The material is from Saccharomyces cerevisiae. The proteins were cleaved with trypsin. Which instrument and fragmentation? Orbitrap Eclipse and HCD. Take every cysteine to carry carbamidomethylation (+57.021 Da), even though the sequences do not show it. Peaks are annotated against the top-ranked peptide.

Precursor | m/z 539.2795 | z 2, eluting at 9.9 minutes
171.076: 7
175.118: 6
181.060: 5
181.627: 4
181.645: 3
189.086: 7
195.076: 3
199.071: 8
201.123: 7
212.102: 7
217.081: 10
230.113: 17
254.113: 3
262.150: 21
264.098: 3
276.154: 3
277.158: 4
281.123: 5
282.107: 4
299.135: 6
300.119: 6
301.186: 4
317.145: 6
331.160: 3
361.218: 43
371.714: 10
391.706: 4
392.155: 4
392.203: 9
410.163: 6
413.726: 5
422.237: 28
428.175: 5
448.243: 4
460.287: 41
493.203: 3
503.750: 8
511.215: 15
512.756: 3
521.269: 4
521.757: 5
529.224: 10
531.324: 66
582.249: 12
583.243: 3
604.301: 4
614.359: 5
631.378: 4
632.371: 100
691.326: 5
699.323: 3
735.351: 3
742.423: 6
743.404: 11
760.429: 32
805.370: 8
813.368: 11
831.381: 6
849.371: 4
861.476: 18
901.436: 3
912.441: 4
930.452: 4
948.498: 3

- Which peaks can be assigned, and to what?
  [(175.118, "y1"), (262.150, "y2"), (361.218, "y3"), (460.287, "y4"), (531.324, "y5"), (632.371, "y6"), (760.429, "y7"), (861.476, "y8"), (217.081, "b2"), (614.359, "y6-H2O"), (742.423, "y7-H2O"), (743.404, "y7-NH3"), (371.714, "y7-H2O++"), (422.237, "y8-H2O++"), (199.071, "b2-H2O"), (300.119, "b3-H2O"), (428.175, "b4-H2O"), (529.224, "b5-H2O"), (699.323, "b7-H2O"), (189.086, "a2"), (212.102, "int(TQ-H2O)"), (230.113, "int(TQ)"), (299.135, "int(STQ-H2O)"), (317.145, "int(STQ)"), (331.160, "int(TQT)")]

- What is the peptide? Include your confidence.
  ESTQTAVVSR (0.99)

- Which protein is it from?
  RNA cytidine acetyltransferase (KRE33, P53914), residues 440 to 449.

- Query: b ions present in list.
  b2.

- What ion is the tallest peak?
  That's y6 at m/z 632.371, in other words the last 6 residues (TAVVSR), charge 1+.